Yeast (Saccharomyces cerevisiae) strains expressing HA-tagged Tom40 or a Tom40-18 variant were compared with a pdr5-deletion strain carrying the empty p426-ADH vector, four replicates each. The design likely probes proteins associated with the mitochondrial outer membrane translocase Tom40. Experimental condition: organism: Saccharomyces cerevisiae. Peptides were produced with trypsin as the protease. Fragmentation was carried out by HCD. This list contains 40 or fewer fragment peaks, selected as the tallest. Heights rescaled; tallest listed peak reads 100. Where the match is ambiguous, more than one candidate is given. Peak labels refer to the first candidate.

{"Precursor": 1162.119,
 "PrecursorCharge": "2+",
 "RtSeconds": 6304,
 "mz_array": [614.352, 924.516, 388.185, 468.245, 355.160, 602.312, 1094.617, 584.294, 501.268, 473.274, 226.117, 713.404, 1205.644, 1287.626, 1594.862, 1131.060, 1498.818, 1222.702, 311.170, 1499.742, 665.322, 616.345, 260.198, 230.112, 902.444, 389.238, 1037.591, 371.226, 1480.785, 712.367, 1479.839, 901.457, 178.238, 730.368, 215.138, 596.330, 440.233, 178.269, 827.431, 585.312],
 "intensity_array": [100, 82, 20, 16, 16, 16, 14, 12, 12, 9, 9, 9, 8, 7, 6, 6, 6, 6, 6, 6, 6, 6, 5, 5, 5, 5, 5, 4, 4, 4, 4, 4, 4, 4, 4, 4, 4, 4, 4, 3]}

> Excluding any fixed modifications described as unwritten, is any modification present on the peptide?
Yes. To be listed: cyclisation to pyroglutamate on the N-terminus.

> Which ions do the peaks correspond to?
y2 +LK (260.198) | y3 +E (389.238) | y5 +PQ (614.352) | y8 +PNV (924.516) | y9 +L (1037.591) | y10 +G (1094.617) | y11 +Q (1222.702) | y14 +GSI (1479.839) | b3 +[-17.0265]-QYL (388.185) | b4 +I (501.268) | b5 +T (602.312) | b6 +Q (730.368) | b8 +NG (901.457) | y3-H2O (371.226) | y5-H2O (596.330) | y11-NH3 (1205.644) | b6-H2O (712.367) | a4 (473.274) | int IT (215.138) | int PQ (226.117) | int TQ (230.112) | int PNV (311.170) | int PQE (355.160) | int PQEL (468.245) | int PNVPQE (665.322)

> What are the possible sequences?
* [-17.0265]-QYLITQNGSIQGLPNVPQELK	99%